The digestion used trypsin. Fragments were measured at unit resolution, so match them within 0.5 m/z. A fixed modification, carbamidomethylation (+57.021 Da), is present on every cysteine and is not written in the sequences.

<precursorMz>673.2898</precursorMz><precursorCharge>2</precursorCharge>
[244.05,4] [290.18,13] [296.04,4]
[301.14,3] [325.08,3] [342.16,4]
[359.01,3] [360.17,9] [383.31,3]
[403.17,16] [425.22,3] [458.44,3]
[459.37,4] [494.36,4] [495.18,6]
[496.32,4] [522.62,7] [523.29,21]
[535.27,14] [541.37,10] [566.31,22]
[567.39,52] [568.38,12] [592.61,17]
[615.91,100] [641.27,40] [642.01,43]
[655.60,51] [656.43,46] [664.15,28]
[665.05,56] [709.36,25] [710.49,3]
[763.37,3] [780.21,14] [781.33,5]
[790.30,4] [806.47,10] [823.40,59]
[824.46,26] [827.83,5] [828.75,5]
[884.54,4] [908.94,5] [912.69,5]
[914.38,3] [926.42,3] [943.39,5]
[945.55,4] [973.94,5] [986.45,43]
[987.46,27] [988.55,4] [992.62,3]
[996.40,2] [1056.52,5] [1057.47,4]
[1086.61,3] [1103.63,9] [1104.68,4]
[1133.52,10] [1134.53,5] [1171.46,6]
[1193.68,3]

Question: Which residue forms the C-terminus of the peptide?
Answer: Arginine [R].

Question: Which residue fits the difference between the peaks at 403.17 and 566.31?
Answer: They sit 163.14 apart, and that matches tyrosine (Y) (residue mass 163.06).

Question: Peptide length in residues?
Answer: Number of residues: 10.

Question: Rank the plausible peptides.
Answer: DPM(+15.99)YNE(+14.02)YLDR [fairly confident]

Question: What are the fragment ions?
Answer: [(290.18, "y(2)"), (342.16, "b(3)-H2O"), (360.17, "b(3)"), (403.17, "y(3)"), (495.18, "a(4)"), (523.29, "b(4)"), (566.31, "y(4)"), (567.39, "y(8)²⁺"), (615.91, "y(9)²⁺"), (664.15, "p-H2O²⁺"), (709.36, "y(5)"), (710.49, "y(5) M+1"), (763.37, "b(6)-NH3"), (780.21, "b(6)"), (781.33, "b(6) M+1"), (806.47, "y(6)-NH3"), (823.40, "y(6)"), (824.46, "y(6) M+1"), (926.42, "b(7)-NH3"), (943.39, "b(7)"), (986.45, "y(7)"), (987.46, "y(7) M+1"), (1056.52, "b(8)"), (1057.47, "b(8) M+1"), (1133.52, "y(8)"), (1134.53, "y(8) M+1"), (1171.46, "b(9)")]

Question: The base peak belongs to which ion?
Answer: Ion y(9)²⁺ is the peak at m/z 615.91: the last 9 residues (PMYNEYLDR), charge 2+.

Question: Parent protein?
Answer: Golgi to ER traffic protein 4 homolog (GET4, Q7L5D6), residues 269 to 278.